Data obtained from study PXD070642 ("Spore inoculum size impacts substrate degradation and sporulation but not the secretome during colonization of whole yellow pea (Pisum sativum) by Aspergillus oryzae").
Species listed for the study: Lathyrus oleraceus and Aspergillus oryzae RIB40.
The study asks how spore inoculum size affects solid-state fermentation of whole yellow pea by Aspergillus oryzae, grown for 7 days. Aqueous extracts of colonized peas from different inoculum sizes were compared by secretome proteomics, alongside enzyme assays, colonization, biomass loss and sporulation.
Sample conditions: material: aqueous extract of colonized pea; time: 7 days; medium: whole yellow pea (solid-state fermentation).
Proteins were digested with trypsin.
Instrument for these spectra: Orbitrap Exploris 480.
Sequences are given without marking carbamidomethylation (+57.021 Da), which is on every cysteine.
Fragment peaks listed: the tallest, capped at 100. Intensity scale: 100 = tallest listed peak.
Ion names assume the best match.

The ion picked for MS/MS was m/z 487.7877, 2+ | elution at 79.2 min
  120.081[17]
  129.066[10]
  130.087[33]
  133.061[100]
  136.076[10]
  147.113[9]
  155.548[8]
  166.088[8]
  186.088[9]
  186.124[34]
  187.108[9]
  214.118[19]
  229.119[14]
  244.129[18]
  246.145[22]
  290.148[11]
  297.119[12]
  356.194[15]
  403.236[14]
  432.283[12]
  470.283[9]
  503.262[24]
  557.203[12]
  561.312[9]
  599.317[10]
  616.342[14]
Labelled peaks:
Imm-F 120.081
y1 133.061
a2 186.124
b2 214.118
y2-NH3 229.119
y2 246.145
int. AAF 290.148
b4 356.194
int. AAFI 403.236
b5 503.262
b6-NH3 599.317
b6 616.342
Candidates:
1. NVAAFIILN (very high, 99%)
Mods: none
Molecular formula: C46H75N11O12
Calculated monoisotopic mass: 973.5597 Da
Precursor error: +1.2 ppm
Intensity explained: 64%
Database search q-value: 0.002
Specificity: one end was not made by the enzyme